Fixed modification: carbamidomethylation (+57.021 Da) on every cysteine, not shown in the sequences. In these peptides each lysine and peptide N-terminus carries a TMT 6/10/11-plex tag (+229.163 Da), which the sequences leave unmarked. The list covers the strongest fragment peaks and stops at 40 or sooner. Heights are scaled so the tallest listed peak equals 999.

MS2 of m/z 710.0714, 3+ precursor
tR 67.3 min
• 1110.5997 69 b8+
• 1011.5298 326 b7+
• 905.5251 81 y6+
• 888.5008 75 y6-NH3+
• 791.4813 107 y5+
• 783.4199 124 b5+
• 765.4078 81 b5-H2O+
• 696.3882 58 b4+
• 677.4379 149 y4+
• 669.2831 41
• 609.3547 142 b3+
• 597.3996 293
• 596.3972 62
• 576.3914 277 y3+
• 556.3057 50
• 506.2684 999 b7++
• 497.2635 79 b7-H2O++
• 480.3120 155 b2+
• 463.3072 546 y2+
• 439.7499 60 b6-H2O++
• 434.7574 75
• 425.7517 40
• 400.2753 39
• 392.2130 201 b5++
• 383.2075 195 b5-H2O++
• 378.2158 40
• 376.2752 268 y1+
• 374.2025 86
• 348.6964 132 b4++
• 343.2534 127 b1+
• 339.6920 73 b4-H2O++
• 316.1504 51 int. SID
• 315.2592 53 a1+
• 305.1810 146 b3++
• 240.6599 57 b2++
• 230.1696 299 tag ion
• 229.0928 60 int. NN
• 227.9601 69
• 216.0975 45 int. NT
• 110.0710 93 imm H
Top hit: IHESSIDVLNNTLSK, probability 0.99
Modifications: only the fixed ones
Elemental formula: C87[13C]8H160N22[15N]2O30
Calculated mass: 2127.1941 Da
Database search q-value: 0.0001
From protein: Kinesin-like protein (pav, Q8SXT9)
Protein positions: 592-606

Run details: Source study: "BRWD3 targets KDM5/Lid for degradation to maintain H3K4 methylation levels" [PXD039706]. In terms of species, the sample is from Drosophila melanogaster. The sample: material: embryos; time: 18-24 h after egg laying; extract: anti-HA immunoprecipitation; mixed conditions: BRWD3-HA IP and Oregon-R control IP, 3 replicates each. For digestion, trypsin was used. Precursors were fragmented using HCD; instrument: Orbitrap Fusion.